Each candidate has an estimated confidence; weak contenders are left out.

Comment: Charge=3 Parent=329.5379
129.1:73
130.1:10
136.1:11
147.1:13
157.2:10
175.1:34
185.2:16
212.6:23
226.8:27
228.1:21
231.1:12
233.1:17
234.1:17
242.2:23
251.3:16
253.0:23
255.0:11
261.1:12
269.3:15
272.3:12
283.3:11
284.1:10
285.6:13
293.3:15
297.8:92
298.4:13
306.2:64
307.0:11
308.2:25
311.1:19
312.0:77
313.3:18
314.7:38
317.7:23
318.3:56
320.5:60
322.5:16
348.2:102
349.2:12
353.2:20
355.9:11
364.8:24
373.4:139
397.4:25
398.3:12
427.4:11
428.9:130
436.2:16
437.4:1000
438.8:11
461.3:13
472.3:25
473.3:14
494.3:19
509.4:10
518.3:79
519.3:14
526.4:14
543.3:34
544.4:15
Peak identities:
348.2 → y_3 +NSK
518.3 → y_5 +GL
373.4 → y_7(2+) +VQ
437.4 → y_8(2+) +K
242.2 → b_2 +IK
129.1 → y_1-H2O
519.3 → y_5+i
Sequences that fit:
  IKVQGLNSK (confidence 99%)
Mods: none | Explained intensity: 53% | Bonds covered: 4 of 8 | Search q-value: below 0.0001 | From protein: Filamin-C (FLNC, Q14315) | Protein's organism: Homo sapiens

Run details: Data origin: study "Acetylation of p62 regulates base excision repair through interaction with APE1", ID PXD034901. The biological source of the sample is Homo sapiens. The protein sample was treated with trypsin for digestion. MS2 spectra: CID, acquired on LTQ Orbitrap Elite. Expect fragment mass errors of up to 0.5 m/z.